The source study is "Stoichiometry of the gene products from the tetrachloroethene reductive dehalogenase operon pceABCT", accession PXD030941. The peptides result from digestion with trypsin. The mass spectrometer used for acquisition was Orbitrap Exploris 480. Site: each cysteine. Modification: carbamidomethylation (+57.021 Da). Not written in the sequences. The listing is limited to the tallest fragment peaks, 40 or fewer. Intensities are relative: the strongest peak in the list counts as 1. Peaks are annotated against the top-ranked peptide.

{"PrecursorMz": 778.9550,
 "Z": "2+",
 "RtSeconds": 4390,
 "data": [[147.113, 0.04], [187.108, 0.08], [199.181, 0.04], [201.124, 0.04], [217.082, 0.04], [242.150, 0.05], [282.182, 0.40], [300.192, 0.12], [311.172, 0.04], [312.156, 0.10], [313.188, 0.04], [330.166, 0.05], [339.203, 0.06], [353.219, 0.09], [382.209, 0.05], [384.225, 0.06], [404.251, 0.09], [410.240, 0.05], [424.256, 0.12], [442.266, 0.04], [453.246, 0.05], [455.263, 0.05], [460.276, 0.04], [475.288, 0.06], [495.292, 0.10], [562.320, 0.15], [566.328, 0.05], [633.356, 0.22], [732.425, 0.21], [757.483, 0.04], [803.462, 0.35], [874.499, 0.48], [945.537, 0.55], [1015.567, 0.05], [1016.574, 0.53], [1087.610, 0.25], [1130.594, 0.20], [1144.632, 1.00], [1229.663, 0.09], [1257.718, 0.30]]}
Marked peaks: y1 = 147.113 | y4 = 404.251 | y5 = 475.288 | y6 = 562.320 | y7 = 633.356 | y8 = 732.425 | y9 = 803.462 | y10 = 874.499 | y11 = 945.537 | y12 = 1016.574 | y13 = 1087.610 | y14 = 1144.632 | y15 = 1257.718 | b2 = 187.108 | b3 = 300.192 | b3-H2O = 282.182 | internal SI = 201.124 | internal LGA = 242.150 | internal LGAA = 313.188
Best hit: VSILGAAAAAVASASAVK (0.99)
Chemical formula: C68H121N19O22 | Precursor mass error: +1.3 ppm | Share of listed intensity explained: 78% | Cleavages seen: 14 of 17 | Residues the ladder does not order: V1-S2, S15-V17
Probable co-eluting peptide: DTLVDEEALIEALK, charge 2, m/z 779.92; its peaks: b2 = 217.082 | b3 = 330.166 | y4 = 460.276 | y7 = 757.483 | y9 = 1015.567 | y10 = 1130.594 | y11 = 1229.663